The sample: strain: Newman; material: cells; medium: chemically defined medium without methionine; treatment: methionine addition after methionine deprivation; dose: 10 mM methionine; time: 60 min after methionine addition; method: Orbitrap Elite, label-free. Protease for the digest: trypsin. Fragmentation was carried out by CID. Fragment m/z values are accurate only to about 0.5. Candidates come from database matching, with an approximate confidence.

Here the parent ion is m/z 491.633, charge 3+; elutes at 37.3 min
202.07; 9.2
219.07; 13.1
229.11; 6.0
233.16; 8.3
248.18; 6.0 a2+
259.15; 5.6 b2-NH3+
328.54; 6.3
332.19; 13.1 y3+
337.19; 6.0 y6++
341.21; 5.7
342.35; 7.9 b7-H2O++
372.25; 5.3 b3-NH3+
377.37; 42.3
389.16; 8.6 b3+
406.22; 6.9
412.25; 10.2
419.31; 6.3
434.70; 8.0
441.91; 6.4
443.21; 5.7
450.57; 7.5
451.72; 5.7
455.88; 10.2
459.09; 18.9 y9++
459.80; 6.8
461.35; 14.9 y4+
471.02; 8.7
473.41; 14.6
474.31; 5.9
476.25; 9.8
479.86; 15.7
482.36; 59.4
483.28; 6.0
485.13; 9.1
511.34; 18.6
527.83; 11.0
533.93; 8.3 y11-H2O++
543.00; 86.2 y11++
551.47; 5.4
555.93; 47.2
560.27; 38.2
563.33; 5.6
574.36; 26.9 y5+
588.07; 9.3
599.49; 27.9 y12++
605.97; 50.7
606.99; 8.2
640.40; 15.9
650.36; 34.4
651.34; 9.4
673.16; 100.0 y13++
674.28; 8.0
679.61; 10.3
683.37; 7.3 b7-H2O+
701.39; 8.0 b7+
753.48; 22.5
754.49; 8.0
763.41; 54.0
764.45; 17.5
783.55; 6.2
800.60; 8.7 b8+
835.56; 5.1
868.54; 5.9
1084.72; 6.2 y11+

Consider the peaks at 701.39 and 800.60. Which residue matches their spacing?
Here the gap is 99.21, a match for valine (V) with its residue mass of 99.07.

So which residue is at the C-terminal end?
Lysine, written K.

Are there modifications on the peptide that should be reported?
No, nothing to report.

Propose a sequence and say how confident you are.
* KFIPAGSVVLEGKK - near certain, 99%

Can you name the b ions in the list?
b3, b7 and b8.

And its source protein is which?
Uncharacterized protein (NWMN_0685, A0A0H3K7J3), residues 163 to 176.